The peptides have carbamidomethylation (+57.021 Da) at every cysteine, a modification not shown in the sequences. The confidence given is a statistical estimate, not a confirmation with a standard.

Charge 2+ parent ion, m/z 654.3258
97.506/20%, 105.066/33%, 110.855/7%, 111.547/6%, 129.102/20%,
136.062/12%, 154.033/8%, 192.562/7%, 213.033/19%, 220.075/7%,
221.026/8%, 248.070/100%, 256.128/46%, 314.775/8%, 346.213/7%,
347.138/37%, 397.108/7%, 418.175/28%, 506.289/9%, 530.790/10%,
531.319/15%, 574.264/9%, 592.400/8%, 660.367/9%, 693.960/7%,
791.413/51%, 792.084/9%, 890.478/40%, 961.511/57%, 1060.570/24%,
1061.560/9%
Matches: {"SCVAVMEGKQAK": "near certain"}
Molecular formula: C53H94N16O18S2
Precursor mass error: -0.2 ppm
Intensity explained: 64%
Residues the ladder does not order: S1-C2, G8-K9, Q10-K12
Assignments: 346.213 = y3 | 531.319 = y5 | 660.367 = y6 | 791.413 = y7 | 890.478 = y8 | 961.511 = y9 | 1060.570 = y10 | 530.790 = y10 2+ | 248.070 = b2 | 347.138 = b3 | 418.175 = b4 | 129.102 = y1-H2O | 220.075 = a2

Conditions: Organisms in this study: Homo sapiens and Mus musculus. Proteins were subjected to digestion with trypsin. Acquisition instrument: Q Exactive.